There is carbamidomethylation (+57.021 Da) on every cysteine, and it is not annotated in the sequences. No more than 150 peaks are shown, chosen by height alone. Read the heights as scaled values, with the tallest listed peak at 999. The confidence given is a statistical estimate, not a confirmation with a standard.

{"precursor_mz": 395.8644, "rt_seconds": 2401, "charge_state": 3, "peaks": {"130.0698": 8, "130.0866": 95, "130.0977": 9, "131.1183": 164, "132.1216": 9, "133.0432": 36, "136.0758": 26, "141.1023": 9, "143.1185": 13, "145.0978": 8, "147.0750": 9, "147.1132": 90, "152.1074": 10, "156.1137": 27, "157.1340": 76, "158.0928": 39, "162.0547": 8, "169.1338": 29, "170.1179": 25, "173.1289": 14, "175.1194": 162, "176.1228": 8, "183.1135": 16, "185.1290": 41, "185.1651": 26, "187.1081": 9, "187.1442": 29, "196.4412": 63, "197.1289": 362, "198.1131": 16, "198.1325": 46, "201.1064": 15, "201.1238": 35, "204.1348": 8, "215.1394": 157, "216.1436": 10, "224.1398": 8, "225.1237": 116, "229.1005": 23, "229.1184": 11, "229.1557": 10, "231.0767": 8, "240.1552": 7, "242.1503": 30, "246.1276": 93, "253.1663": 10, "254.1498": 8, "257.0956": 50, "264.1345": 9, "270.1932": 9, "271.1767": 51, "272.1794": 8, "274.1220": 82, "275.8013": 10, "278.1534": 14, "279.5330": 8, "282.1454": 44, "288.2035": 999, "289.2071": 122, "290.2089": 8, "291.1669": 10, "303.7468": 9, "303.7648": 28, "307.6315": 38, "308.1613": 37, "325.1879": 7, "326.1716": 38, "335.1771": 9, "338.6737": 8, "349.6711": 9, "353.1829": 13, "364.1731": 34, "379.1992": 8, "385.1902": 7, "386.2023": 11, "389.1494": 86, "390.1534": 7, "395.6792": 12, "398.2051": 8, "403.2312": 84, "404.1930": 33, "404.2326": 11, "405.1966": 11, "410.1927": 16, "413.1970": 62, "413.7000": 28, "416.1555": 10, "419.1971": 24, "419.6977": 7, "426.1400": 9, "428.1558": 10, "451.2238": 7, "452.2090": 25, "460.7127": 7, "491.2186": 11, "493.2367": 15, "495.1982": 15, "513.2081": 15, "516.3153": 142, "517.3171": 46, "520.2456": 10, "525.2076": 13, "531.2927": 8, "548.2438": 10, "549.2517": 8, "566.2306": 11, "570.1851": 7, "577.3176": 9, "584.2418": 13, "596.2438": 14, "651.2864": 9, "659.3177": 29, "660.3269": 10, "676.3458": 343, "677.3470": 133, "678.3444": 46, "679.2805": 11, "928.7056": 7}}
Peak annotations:
* 147.1132 = y1 +K
* 278.1534 = y2 +M
* 379.1992 = y3 +T
* 254.1498 = y4++ +K
* 385.1902 = y6++ +DM[+15.9949]
* 679.2805 = b5
* 404.1930 = b6++ +K
* 520.2456 = b8++ +TM
* 130.0866 = y1-NH3
* 353.1829 = y6-CH4SO++
* 197.1289 = b2-CH4SO
* 198.1325 = b2-CH4SO 13C
Peptide: LM[+15.9949]RDM[+15.9949]KTMK
Probability correct: 85%
Could also be: nothing close
Formula: C47H88N14O15S3
Monoisotopic mass: 1184.5716 Da
Mass error: -0.2 ppm
Share of listed intensity explained: 14%
Bonds covered: 5 of 8
Residues whose order the peaks leave open: L1-R3, D4-M5

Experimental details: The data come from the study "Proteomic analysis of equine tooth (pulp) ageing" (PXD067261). The biological material was derived from Equus caballus. The proteins were cleaved with trypsin. Tandem mass spectra were obtained on Q Exactive HF.